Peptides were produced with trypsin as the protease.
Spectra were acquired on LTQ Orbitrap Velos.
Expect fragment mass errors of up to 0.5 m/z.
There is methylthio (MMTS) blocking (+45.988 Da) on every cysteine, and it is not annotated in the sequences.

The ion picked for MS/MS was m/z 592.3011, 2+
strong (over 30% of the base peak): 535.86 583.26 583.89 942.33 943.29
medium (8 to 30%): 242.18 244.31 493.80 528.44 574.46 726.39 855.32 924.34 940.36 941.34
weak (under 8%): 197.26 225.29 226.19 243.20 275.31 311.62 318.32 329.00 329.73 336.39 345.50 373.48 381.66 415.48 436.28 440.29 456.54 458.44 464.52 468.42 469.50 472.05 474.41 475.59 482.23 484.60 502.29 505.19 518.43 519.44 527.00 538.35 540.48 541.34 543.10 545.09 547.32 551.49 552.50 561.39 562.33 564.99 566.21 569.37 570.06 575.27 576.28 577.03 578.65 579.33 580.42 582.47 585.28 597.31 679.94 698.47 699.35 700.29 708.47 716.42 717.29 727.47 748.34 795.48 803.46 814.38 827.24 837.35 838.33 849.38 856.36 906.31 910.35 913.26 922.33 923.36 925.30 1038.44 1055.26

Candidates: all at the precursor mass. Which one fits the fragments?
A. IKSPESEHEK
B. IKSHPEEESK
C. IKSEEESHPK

Which one? C, IKSEEESHPK.

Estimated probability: 0.99
Explained peaks: y8 (942.33); precursor-H2O++ (583.26); y9++ (535.86); y8 13C (943.29); b8 (940.36); b8 13C (941.34); b2 (242.18); y7 (855.32); y2 (244.31); y8-H2O (924.34); y6 (726.39); y4 (468.42); b6 (716.42); b5-H2O (569.37); y2-H2O (226.19); y7 13C (856.36); b8-H2O (922.33); y8-H2O 13C (925.30); y5-NH3 (580.42); b7 (803.46); b6-NH3 (699.35); b4 (458.44); y5-H2O (579.33); b6 13C (717.29); y6-H2O (708.47); y5 (597.31); y4 13C (469.50); y6 13C (727.47); b6-NH3 13C (700.29)